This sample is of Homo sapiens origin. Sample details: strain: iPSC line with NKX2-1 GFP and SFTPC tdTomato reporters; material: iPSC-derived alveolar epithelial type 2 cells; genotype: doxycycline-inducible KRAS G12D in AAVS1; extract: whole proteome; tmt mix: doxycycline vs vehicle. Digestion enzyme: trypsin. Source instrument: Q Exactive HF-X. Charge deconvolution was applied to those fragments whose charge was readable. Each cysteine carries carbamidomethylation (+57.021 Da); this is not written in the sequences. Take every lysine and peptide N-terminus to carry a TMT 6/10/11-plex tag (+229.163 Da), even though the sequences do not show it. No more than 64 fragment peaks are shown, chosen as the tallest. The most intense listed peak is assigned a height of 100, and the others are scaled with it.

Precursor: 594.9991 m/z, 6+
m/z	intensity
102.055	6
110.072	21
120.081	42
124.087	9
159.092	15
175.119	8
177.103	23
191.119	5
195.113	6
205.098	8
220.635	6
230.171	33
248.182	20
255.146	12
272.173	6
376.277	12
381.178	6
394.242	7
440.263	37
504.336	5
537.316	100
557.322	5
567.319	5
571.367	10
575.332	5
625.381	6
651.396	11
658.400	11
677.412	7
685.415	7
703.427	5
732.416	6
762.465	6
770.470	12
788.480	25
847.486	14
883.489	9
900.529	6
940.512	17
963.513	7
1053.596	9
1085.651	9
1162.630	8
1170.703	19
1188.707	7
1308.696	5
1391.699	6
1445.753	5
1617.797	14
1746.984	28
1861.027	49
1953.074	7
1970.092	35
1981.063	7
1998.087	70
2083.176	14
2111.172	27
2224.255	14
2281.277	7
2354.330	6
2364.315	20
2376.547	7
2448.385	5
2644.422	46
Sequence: VYEGERPLTKDNHLLGTFDLTGIPPAPR [90%]
Modified residues: only the fixed ones
Chemical formula: C156[13C]8H260N40[15N]2O46
Precursor mass error: +0.1 ppm
Bonds covered: 12 of 27
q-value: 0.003
Protein match: Endoplasmic reticulum chaperone BiP (HSPA5, P11021)
Protein positions: 465-492
Species: Homo sapiens
Measured neutral mass: 3563.951 Da
Order not shown by the fragments: V1-R6, P7-D11, T17-D19, L20-I23, P25-A26
Interpreted peaks: y5+ at 537.316 | b13+ at 1998.087 | b12+ at 1861.027 | b19+ at 2644.422 | Imm-F at 120.081 | y4+ at 440.263 | a13+ at 1970.092 | whole tag at 230.171 | b11+ at 1746.984 | b14+ at 2111.172 | Imm-H at 110.072 | b17-H2O+ at 2364.315 | a14+ at 2083.176 | b15+ at 2224.255 | y2-NH3+ at 255.146 | y1+ at 175.119 | b13-NH3+ at 1981.063 | b16+ at 2281.277 | b6+ at 963.513 | y2+ at 272.173 | Imm-E at 102.055 | PP internal at 195.113 | y4++ at 220.635